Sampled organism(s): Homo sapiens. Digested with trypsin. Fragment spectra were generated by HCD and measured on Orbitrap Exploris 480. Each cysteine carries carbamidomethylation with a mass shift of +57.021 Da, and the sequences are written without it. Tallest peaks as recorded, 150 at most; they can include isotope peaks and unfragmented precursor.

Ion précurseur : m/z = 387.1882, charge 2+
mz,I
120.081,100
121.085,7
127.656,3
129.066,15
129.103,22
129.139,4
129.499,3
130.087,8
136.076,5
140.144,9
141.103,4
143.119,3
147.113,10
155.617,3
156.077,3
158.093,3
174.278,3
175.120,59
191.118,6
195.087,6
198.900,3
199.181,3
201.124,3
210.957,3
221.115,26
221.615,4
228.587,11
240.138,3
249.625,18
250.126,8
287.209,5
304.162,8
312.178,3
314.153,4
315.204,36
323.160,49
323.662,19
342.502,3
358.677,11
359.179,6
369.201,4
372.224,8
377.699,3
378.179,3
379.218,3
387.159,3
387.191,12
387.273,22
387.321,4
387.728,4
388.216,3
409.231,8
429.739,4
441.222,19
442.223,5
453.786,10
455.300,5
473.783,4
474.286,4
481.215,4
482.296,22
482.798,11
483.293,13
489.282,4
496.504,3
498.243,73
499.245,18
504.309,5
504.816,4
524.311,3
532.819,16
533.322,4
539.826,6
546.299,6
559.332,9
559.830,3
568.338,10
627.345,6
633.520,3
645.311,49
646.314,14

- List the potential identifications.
  GAFGHER [0.99]

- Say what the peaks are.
  y1 = 175.120; y2 = 304.162; y3 = 441.222; y4 = 498.243; y4^2+ = 249.625; y5 = 645.311; y5^2+ = 323.160; y6^2+ = 358.677; b2 = 129.066; y1-17 = 158.093; y4-17 = 481.215; y5-18^2+ = 314.153; prec-18^2+ = 378.179; prec^2+ = 387.191; internal GH = 195.087; F immonium = 120.081; F immonium isotope = 121.085; y4^2+ isotope = 250.126; y5^2+ isotope = 323.662; y6^2+ isotope = 359.179; y3 isotope = 442.223; y4 isotope = 499.245; y5 isotope = 646.314